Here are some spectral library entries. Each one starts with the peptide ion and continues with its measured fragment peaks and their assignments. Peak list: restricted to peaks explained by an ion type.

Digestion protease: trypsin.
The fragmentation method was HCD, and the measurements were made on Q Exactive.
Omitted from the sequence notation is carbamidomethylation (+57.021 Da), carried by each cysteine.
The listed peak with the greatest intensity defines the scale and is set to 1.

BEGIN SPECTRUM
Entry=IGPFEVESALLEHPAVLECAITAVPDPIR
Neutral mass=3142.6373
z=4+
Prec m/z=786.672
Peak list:
243.134 [0.05] [int LE]
268.165 [0.13] [b3+]
299.171 [0.11] [y5++]
312.155 [0.07] [int VPD]
368.229 [0.06] [y3-NH3+]
374.171 [0.08] [int PFE]
385.255 [0.97] [y3+]
431.193 [0.08] [int GPFE]
500.282 [0.04] [y4+]
544.277 [0.06] [b5+]
580.310 [0.05] [y5-NH3+]
597.335 [1.00] [y5+]
643.346 [0.06] [b6+]
696.404 [0.25] [y6+]
760.386 [0.04] [b14++]
767.440 [0.30] [y7+]
772.388 [0.04] [b7+]
795.913 [0.05] [b15++]
845.446 [0.21] [b16++]
868.489 [0.52] [y8+]
901.988 [0.12] [b17++]
930.453 [0.07] [b9+]
966.509 [0.10] [b18++]
967.010 [0.14] [b18++ iso1]
981.575 [0.08] [y9+]
1043.541 [0.05] [b10+]
1046.526 [0.07] [b19++]
1082.044 [0.05] [b20++]
1082.544 [0.08] [b20++ iso1]
1422.725 [0.04] [b13+]
END SPECTRUM
P(correct): 99%